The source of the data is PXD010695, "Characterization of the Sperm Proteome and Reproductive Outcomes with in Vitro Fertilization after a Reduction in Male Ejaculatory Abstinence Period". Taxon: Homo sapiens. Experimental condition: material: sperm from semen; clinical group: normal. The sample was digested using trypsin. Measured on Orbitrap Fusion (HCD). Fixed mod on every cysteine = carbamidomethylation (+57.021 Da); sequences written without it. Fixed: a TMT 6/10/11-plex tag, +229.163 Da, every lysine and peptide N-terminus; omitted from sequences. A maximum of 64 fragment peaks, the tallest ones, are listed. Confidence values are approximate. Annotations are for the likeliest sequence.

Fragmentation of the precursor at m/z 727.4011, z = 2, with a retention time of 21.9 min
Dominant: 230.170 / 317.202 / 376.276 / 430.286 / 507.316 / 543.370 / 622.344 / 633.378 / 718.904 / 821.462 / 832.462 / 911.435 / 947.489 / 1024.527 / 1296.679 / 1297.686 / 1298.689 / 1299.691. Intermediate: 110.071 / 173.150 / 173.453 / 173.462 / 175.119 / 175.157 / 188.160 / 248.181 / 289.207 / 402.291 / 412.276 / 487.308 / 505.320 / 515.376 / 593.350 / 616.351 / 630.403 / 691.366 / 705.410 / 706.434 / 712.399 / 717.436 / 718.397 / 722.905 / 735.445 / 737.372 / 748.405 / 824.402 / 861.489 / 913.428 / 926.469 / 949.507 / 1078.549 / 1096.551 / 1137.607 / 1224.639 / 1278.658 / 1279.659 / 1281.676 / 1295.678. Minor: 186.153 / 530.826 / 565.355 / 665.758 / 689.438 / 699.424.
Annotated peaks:
y1+ +K: 376.276
y2+ +M: 507.316
y3+ +D: 622.344
y4+ +N[Deamidated]: 737.372
y5+ +S: 824.402
y6+ +S: 911.435
y7+ +I: 1024.527
y8+ +L: 1137.607
b1+ +S: 317.202
b2+ +L: 430.286
b3+ +I: 543.370
b4+ +S: 630.403
b5+ +S: 717.436
b6+ +N[Deamidated]: 832.462
b7+ +D: 947.489
b2-H2O+: 412.276
b5-H2O+: 699.424
a1+: 289.207
a2+: 402.291
a3+: 515.376
a5+: 689.438
p-H2O++: 718.397
whole tag: 230.170
p-H2O++ iso1: 718.904
Candidate sequences:
1. SLISSN[Deamidated]DMK 99%
Mods: deamidation on N6
Molecular formula: C56[13C]8H110N12[15N]2O21S
Monoisotopic mass: 1452.7900 Da
Precursor error: -1.6 ppm
Backbone bonds with an ion: 8 of 8
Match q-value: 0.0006
Precursor neutral mass: 1452.788 Da
Order taken from the database: none